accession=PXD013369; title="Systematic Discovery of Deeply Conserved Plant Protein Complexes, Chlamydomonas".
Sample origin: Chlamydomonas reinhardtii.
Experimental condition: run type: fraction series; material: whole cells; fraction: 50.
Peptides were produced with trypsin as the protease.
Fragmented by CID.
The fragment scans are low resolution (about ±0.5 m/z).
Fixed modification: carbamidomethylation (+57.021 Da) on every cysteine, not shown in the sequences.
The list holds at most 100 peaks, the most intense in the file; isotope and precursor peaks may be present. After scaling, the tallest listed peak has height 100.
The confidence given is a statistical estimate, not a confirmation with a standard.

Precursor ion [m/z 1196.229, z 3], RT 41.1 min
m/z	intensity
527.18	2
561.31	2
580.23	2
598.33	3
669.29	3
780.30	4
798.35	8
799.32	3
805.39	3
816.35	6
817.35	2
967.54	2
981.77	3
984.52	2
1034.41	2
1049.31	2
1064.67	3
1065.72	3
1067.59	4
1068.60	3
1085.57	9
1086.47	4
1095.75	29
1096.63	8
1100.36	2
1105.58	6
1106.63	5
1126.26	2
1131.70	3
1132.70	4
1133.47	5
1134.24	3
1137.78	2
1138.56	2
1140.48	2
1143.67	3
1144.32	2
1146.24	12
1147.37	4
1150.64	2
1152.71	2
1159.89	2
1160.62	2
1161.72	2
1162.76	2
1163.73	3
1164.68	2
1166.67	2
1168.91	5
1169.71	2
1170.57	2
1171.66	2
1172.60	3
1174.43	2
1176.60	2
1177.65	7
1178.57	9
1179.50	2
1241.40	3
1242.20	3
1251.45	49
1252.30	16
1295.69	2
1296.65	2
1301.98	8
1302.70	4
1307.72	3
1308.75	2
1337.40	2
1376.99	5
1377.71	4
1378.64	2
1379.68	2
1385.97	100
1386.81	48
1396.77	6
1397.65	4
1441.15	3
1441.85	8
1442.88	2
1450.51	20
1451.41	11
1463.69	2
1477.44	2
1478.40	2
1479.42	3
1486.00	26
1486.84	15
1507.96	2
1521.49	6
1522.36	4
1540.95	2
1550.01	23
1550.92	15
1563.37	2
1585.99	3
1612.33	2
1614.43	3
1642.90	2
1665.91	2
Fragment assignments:
561.31 → y5
805.39 → y7 +ED
1034.41 → y10 +GGD
1105.58 → y11 +A
1307.72 → y13 +SD
981.77 → y20++
1095.75 → y22++ +PM
1146.24 → y23++ +T
1251.45 → y25++ +PL
1385.97 → y28++ +PAT
1450.51 → y29++ +E
1486.00 → y30++ +A
1521.49 → y31++ +A
1550.01 → y32++ +G
816.35 → b11
984.52 → b13 +PA
1085.57 → b14 +T
1295.69 → b16 +PL
1396.77 → b17 +T
1241.40 → b28++
1612.33 → b36++
598.33 → b9-H2O
798.35 → b11-H2O
1067.59 → b14-H2O
799.32 → b11-H2O isotope
817.35 → b11 isotope
1068.60 → b14-H2O isotope
1086.47 → b14 isotope
1106.63 → y11 isotope
1296.65 → b16 isotope
1308.75 → y13 isotope
1397.65 → b17 isotope
Ranking:
* ASGSGGAGAAEPATPLTPMRPSGTGVSDAGGDEDVVTSR picked at isotope +1, probability 0.40
* something else, probability 0.60